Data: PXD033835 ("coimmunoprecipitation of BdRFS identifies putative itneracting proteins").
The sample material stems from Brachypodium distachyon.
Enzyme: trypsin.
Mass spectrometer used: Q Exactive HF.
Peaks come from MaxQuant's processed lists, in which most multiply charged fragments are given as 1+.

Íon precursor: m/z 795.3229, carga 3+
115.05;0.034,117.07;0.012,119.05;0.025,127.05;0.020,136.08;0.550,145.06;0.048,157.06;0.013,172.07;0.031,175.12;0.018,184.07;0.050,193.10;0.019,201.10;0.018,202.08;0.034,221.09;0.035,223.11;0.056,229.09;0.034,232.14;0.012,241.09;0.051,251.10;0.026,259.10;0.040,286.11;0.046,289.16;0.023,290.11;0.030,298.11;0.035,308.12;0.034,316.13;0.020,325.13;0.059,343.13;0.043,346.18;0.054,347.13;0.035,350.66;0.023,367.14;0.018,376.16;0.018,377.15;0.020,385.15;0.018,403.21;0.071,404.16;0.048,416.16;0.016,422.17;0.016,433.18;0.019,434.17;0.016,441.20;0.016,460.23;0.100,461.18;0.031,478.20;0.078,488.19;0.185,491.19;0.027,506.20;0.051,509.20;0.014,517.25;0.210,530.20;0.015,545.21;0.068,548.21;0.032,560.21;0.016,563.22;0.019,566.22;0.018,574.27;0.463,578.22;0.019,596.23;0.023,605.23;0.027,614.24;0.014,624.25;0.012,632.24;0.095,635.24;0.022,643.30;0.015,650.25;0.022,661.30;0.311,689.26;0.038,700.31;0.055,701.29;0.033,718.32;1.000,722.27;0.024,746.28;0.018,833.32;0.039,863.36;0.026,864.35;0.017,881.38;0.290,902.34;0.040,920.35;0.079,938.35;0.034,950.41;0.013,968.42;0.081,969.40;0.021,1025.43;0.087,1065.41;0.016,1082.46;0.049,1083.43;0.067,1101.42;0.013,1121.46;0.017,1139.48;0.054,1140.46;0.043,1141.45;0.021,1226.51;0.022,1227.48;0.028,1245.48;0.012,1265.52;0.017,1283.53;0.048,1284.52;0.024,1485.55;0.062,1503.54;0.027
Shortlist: {"GGGGGGYGSGGSSYGSGGGSYGSGGGGGGGR": "99%"}
PTMs: none
Calculated mass: 2382.9446 Da
Matched intensity: 86%
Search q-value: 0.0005
Protein: Keratin, type II cytoskeletal 1 (KRT1, P04264)
Taxon: Homo sapiens
Order not fixed by the main ion series: G10-S13
Assigned peaks: y1 = 175.12 | y2 = 232.14 | y3 = 289.16 | y4 = 346.18 | y5 = 403.21 | y6 = 460.23 | y7 = 517.25 | y8 = 574.27 | y9 = 661.30 | y10 = 718.32 | y11 = 881.38 | y11++ = 441.20 | y12 = 968.42 | y13 = 1025.43 | y14 = 1082.46 | y15 = 1139.48 | y16 = 1226.51 | y17 = 1283.53 | b2 = 115.05 | b3 = 172.07 | b4 = 229.09 | b5 = 286.11 | b6 = 343.13 | b7 = 506.20 | b8 = 563.22 | b9 = 650.25 | b13 = 938.35 | b14 = 1101.42 | b16 = 1245.48 | y9-H2O = 643.30 | y10-H2O = 700.31 | y10-NH3 = 701.29 | y10-H2O++ = 350.66 | y11-H2O = 863.36 | y11-NH3 = 864.35 | y12-H2O = 950.41 | y15-H2O = 1121.46 | y17-H2O = 1265.52 | b6-H2O = 325.13 | b7-H2O = 488.19 | b8-H2O = 545.21 | b9-H2O = 632.24 | b10-H2O = 689.26 | b11-H2O = 746.28 | b12-H2O = 833.32 | b13-H2O = 920.35 | b14-H2O = 1083.43 | b16-H2O = 1227.48 | b20-H2O = 1485.55 | a4 = 201.10 | a7 = 478.20 | GS-CO internal = 117.07 | GS-H2O internal = 127.05 | GS internal = 145.06 | GSG-H2O internal = 184.07 | GY-CO internal = 193.10 | GSG internal = 202.08 | GY internal = 221.09 | SY-CO internal = 223.11 | SY internal = 251.10 | GSGG internal = 259.10 | YGS-H2O internal = 290.11 | YGS internal = 308.12 | imm. Y = 136.08